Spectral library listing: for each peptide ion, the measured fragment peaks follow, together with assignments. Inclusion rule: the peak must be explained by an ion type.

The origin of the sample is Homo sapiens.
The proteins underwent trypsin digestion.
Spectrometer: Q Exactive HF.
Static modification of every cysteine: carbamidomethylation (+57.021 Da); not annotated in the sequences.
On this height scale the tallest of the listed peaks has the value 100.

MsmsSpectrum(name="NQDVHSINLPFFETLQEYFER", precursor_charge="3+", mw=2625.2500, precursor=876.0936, mz=[187.144, 215.139, 217.134, 243.108, 245.129, 277.118, 304.162, 358.135, 392.197, 451.235, 452.229, 454.714, 511.256, 521.240, 559.784, 594.263, 614.294, 622.286, 633.318, 681.297, 743.336, 776.373, 794.373, 803.385, 853.388, 871.397, 908.422, 984.481, 993.510, 1004.485, 1021.509, 1085.528, 1196.556, 1214.570, 1248.597, 1265.631, 1343.621, 1361.644, 1508.708, 1605.771], y=[7, 4, 27, 9, 25, 11, 11, 4, 10, 18, 9, 10, 8, 17, 8, 9, 35, 4, 9, 9, 40, 8, 19, 7, 7, 79, 39, 44, 16, 16, 100, 58, 9, 40, 4, 22, 7, 32, 15, 18], ion=["int. TL-CO", "int. TL", "int. PF-CO", "b2", "int. PF", "int. FE", "y2", "b3", "int. PFF", "y3", "int. HSIN", "b8^2+", "b9^2+", "int. PFFE", "b10^2+", "b5", "y4", "int. PFFET", "b11^2+", "b6", "y5", "b7-H2O", "b7", "y12^2+", "y6-H2O", "y6", "b8", "y7", "a9", "b9-NH3", "b9", "y8", "y9-H2O", "y9", "b11-NH3", "b11", "y10-H2O", "y10", "y11", "y12"])
Probability correct: 0.99

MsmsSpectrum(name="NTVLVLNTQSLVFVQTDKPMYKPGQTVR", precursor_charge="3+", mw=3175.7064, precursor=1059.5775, mz=[287.171, 297.155, 314.208, 315.166, 410.239, 411.224, 428.250, 499.323, 509.308, 527.318, 622.395, 640.401, 652.860, 657.367, 785.461, 874.461, 947.993, 948.499, 997.528, 1054.076, 1097.591, 1153.100, 1161.618, 1176.617, 1212.146, 1260.651, 1269.158, 1304.711, 1316.702, 1317.196, 1325.701, 1366.728, 1375.237, 1419.732, 1423.264, 1423.768, 1431.773, 1481.306, 1520.789, 1648.846, 1994.046], y=[26, 59, 8, 90, 17, 12, 99, 10, 24, 43, 8, 8, 9, 54, 12, 4, 15, 24, 16, 4, 24, 9, 21, 65, 37, 27, 74, 46, 8, 29, 100, 11, 56, 8, 7, 17, 50, 10, 15, 23, 15], ion=["a3", "b3-H2O", "int. TVL", "b3", "b4-H2O", "b4-NH3", "b4", "a5", "b5-H2O", "b5", "b6-H2O", "b6", "y11^2+", "y6", "y7", "y15^2+", "y16^2+", "y16^2+ iso1", "y17^2+", "y18^2+", "y19^2+", "y20-NH3^2+", "y20^2+", "y10", "y21^2+", "y22-NH3^2+", "y22^2+", "y11", "y23-H2O^2+", "y23-NH3^2+", "y23^2+", "y24-NH3^2+", "y24^2+", "y12", "y25-NH3^2+", "y25-NH3^2+ iso1", "y25^2+", "y26^2+", "y13", "y14", "y17"])
Probability correct: 0.99

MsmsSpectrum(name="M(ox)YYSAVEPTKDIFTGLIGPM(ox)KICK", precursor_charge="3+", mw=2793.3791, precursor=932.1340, mz=[247.108, 283.111, 307.141, 311.105, 327.200, 410.170, 430.210, 474.168, 561.195, 568.238, 614.232, 632.237, 667.307, 702.379, 728.407, 731.301, 785.436, 792.409, 849.431, 851.895, 898.519, 910.797, 936.026, 962.514, 968.028, 1023.533, 1032.544, 1075.591, 1082.073, 1117.613, 1129.107, 1132.626, 1152.605, 1161.121, 1169.671, 1210.637, 1233.659, 1242.646, 1316.735, 1324.655, 1380.722, 1414.646, 1608.829], y=[5, 76, 19, 54, 10, 15, 11, 73, 10, 6, 12, 10, 6, 9, 10, 14, 36, 35, 100, 9, 20, 9, 12, 46, 34, 10, 15, 12, 20, 18, 15, 25, 6, 43, 5, 14, 24, 24, 6, 6, 15, 15, 6], ion=["b2-CH4SO", "a2", "y2", "b2", "int. PTK", "b3-CH4SO", "int. GPM(ox)K", "b3", "b4", "b5-CH4SO", "b5-H2O", "b5", "b6-CH4SO", "int. PTKDIF", "y6-CH4SO", "b6", "y7-CH4SO", "y6", "y7", "b15-NH3^2+", "y8-CH4SO", "parent-CH4SO^3+", "y17-CH4SO^2+", "y8", "y17^2+", "y18-H2O^2+", "y18^2+", "y9", "y19^2+", "y20^2+", "y21-CH4SO^2+", "y10", "y21-NH3^2+", "y21^2+", "y11-CH4SO", "y22-CH4SO^2+", "y11", "y22^2+", "y12-CH4SO", "b23^2+", "y12", "b12", "y14"])
Probability correct: 0.99

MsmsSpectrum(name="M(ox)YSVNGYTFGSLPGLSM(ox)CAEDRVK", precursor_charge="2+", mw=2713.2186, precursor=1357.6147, mz=[283.111, 311.104, 380.124, 398.138, 402.280, 479.191, 517.308, 646.346, 813.315, 877.413, 1052.490, 1109.512, 1111.482, 1205.489, 1314.646, 1318.572, 1325.610, 1336.585, 1349.112, 1360.638, 1361.600, 1378.643, 1491.726, 1571.775, 1578.753, 1635.776, 1782.842, 1819.888, 1883.880, 2039.972, 2103.961, 2218.013], y=[10, 17, 5, 4, 23, 4, 11, 4, 4, 4, 4, 5, 19, 4, 54, 11, 57, 5, 8, 8, 5, 100, 16, 14, 3, 22, 16, 9, 20, 3, 5, 4], ion=["a2", "b2", "b3-H2O", "b3", "y3", "b4-H2O", "y4", "y5", "b7-H2O", "y7", "y19^2+", "y20^2+", "y9", "b11-H2O", "y12-CH4SO", "b12-H2O", "parent-CH4SO^2+", "b12", "parent-NH3^2+", "y12-H2O", "y12-NH3", "y12", "y13", "y15-CH4SO", "y14", "y15", "y16", "y17-CH4SO", "y17", "y19-CH4SO", "y19", "y20"])
Probability correct: 0.99

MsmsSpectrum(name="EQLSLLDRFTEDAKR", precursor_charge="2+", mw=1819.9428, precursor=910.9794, mz=[158.092, 175.119, 258.109, 353.183, 374.250, 440.214, 489.278, 511.772, 799.413, 846.458, 866.430, 901.974, 955.521, 1022.533, 1233.611, 1332.674, 1429.703, 1433.729, 1447.704, 1628.828, 1646.838], y=[2, 76, 7, 3, 86, 3, 19, 50, 3, 19, 5, 100, 3, 12, 5, 14, 7, 3, 74, 3, 48], ion=["y1-NH3", "y1", "b2", "b3-H2O", "y3", "b4-H2O", "y4", "y8^2+", "b7", "y14^2+", "y7", "parent-H2O^2+", "b8", "y8", "y10-NH3", "b11", "b12-H2O", "y12-NH3", "b12", "b14-H2O", "b14"])
Probability correct: 0.99

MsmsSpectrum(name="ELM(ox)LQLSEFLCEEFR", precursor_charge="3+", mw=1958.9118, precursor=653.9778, mz=[173.128, 175.119, 183.114, 199.071, 201.123, 215.139, 217.081, 242.150, 249.123, 261.125, 274.123, 277.118, 322.187, 370.654, 372.157, 389.184, 390.170, 419.121, 427.196, 451.230, 485.241, 502.264, 503.253, 580.270, 613.297, 631.308, 723.282, 726.384, 740.302, 744.389, 813.411, 853.388, 942.453, 960.467, 1000.450, 1129.487, 1216.537], y=[3, 15, 3, 3, 10, 7, 3, 3, 3, 4, 2, 3, 24, 8, 28, 4, 8, 4, 4, 16, 12, 3, 4, 27, 10, 11, 4, 10, 100, 12, 3, 39, 5, 3, 29, 10, 7], ion=["int. LS-CO", "y1", "int. LS-H2O", "int. SE-H2O", "int. LS", "a2", "int. SE", "int. LQ", "int. EF-CO", "int. LM(ox)", "int. LC", "int. EF", "y2", "y5^2+", "b3-H2O", "int. M(ox)LQ", "b3", "int. CEE", "y6^2+", "y3", "b4-H2O", "int. LM(ox)LQ", "b4", "y4", "b5-H2O", "b5", "y5-NH3", "b6-H2O", "y5", "b6", "b7-H2O", "y6", "b8-H2O", "b8", "y7", "y8", "y9"])
Probability correct: 0.99